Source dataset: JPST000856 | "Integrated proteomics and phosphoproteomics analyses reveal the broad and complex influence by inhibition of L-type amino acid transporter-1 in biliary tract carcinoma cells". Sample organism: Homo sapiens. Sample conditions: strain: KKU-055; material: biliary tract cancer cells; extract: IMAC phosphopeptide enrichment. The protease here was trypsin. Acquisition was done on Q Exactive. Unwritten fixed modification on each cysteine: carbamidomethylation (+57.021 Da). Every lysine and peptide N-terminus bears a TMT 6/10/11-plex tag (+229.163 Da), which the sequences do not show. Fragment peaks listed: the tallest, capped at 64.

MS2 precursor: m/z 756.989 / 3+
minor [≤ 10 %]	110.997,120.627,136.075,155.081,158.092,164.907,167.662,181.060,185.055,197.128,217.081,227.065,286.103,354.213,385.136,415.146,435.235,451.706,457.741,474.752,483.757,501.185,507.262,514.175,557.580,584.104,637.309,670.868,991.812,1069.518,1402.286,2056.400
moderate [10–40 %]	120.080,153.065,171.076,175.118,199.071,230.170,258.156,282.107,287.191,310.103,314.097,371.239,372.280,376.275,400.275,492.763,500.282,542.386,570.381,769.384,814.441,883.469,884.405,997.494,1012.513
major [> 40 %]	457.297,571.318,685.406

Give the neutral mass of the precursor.
2267.945 Da, where the mass equals 3 times (m/z − 1.00728).

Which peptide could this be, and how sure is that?
GIGLDES(ph)ELDS(ph)EAELM(ox)R (99%)

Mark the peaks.
* 153.065 = y2-NH3++
* 158.092 = y1-NH3+
* 175.118 = y1+
* 230.170 = intact tag
* 258.156 = y2-CH4SO+
* 287.191 = b1+
* 371.239 = y3-CH4SO+
* 372.280 = a2+
* 400.275 = b2+
* 435.235 = y3+
* 457.297 = b3+
* 500.282 = y4-CH4SO+
* 542.386 = a4+
* 570.381 = b4+
* 571.318 = y5-CH4SO+
* 685.406 = b5+
* 814.441 = b6+
* 883.469 = b7-H3PO4+
* 1012.513 = b8-H3PO4+

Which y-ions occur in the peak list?
y1 and y3.

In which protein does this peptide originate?
Trimethylguanosine synthase (TGS1, Q96RS0), residues 79 to 95.